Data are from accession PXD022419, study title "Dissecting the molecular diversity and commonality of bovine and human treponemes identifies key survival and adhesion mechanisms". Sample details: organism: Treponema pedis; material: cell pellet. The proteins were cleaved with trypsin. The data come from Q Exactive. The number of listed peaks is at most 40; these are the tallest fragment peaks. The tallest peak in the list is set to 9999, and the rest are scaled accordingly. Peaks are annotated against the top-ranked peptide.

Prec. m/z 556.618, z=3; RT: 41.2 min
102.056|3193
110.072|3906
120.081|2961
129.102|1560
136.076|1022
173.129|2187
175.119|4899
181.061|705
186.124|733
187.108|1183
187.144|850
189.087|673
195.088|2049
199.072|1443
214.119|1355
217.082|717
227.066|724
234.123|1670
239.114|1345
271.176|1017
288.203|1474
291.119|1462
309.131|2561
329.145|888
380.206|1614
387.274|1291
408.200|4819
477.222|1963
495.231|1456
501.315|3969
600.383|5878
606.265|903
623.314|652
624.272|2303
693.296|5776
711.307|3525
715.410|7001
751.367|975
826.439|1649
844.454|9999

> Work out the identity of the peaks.
175.119	y1
288.203	y2
387.274	y3
501.315	y4
600.383	y5
715.410	y6
844.454	y7
195.088	b2
309.131	b3
408.200	b4
495.231	b5
624.272	b6
711.307	b7
477.222	b9^2
271.176	y2-NH3
826.439	y7-H2O
291.119	b3-H2O
239.114	b5-H2O^2
606.265	b6-H2O
693.296	b7-H2O
380.206	a4
186.124	internal NV-CO
187.108	internal VS
189.087	internal SE-CO
199.072	internal SE-H2O
214.119	internal NV
217.082	internal SE
329.145	internal DVN
102.056	imm E
110.072	imm H

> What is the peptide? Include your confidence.
HGNVSESIEDVNVLR
Estimated probability: 99%

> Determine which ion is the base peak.
Peak at m/z 844.454, assigned y7: the last 7 residues (EDVNVLR), charge 1+.

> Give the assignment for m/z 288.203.
m/z 288.203 is due to y2, that is, the last 2 residues (LR), charge 1+.

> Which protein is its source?
Capsule assembly Wzi family protein (TPE_1931, S5ZVR6, Treponema pedis), residues 425 to 439.

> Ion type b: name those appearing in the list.
b2, b3, b4, b5, b6, b7 and b9.